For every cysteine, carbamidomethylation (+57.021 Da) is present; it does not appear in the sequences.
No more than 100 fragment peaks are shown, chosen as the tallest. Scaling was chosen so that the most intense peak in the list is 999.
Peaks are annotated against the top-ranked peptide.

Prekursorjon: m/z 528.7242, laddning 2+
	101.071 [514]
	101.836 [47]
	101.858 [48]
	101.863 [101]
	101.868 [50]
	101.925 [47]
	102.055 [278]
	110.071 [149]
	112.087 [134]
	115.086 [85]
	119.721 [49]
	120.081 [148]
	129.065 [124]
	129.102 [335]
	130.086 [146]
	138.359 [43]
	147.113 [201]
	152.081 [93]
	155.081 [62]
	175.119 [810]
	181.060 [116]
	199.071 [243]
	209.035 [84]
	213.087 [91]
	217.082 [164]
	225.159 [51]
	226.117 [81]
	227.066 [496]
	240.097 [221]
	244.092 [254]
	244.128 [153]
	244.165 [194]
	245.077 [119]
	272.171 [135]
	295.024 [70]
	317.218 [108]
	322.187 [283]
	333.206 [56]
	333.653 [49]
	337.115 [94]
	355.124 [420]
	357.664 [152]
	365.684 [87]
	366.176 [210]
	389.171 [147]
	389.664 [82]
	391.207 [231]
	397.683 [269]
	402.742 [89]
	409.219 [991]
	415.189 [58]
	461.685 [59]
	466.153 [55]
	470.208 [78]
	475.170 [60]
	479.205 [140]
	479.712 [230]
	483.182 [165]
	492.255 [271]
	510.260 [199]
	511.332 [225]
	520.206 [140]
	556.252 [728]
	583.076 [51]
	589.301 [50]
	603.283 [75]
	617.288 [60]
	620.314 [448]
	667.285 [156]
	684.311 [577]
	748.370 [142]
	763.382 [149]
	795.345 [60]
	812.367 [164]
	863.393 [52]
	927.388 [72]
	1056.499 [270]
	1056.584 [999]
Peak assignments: 175.12 -> y1 +R | 322.19 -> y2 +F | 409.22 -> y3 +S | 556.25 -> y4 +M[Oxidation] | 684.31 -> y5 +Q | 812.37 -> y6 +Q | 927.39 -> y7 +D | 245.08 -> b2 +ED | 391.21 -> y3-H2O | 492.26 -> y4-CH4SO | 620.31 -> y5-CH4SO | 667.29 -> y5-NH3 | 333.65 -> y5-H2O++ | 748.37 -> y6-CH4SO | 795.35 -> y6-NH3 | 397.68 -> y6-H2O++ | 863.39 -> y7-CH4SO | 227.07 -> b2-H2O | 355.12 -> b3-H2O | 483.18 -> b4-H2O | 102.06 -> a1 | 217.08 -> a2 | 520.21 -> p-NH3++ | 244.09 -> internal-DQ | 101.07 -> imm(Q) | 112.09 -> imm(R-NH3) | 120.08 -> imm(F)
Potential peptides:
#1 EDQQM[Oxidation]SFR - 99%
Mods: oxidation on M5; Formula: C42H65N13O17S; Monoisotopic mass: 1055.4342 Da; Mass error: -0.3 ppm; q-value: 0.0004; Observed mass: 1055.434 Da

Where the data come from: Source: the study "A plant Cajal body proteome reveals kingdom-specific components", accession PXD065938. Derived from Nicotiana benthamiana. The proteins underwent trypsin digestion. These are deconvoluted peaks, so an ion of higher charge, the precursor included, can appear at its 1+ m/z.